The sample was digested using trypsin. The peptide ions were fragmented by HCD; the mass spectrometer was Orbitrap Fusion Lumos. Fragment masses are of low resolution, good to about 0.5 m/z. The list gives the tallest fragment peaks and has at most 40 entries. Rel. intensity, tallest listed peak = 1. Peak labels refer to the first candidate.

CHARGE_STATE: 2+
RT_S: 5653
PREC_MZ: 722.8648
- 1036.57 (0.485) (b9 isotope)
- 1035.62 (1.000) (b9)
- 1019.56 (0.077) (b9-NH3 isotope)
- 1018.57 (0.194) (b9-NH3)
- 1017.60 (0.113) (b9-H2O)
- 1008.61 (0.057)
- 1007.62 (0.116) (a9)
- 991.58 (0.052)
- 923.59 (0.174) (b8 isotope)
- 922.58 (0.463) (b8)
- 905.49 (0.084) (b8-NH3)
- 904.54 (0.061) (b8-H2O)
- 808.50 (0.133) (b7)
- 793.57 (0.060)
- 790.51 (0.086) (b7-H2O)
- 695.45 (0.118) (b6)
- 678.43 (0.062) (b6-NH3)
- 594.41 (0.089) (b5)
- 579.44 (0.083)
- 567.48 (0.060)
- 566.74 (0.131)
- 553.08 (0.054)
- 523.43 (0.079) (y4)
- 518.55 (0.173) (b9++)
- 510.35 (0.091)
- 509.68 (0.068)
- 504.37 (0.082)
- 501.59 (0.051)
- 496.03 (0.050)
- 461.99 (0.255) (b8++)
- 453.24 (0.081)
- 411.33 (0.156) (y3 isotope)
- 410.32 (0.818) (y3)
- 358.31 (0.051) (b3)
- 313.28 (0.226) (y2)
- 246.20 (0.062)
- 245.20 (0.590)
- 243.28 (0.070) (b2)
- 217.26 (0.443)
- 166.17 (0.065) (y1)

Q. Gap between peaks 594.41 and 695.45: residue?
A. gap=101.04; residue=threonine (T); residue mass=101.05

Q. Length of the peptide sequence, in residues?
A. Residues: 12.

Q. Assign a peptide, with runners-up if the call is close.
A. NQDVHTINLPFF, probability 99%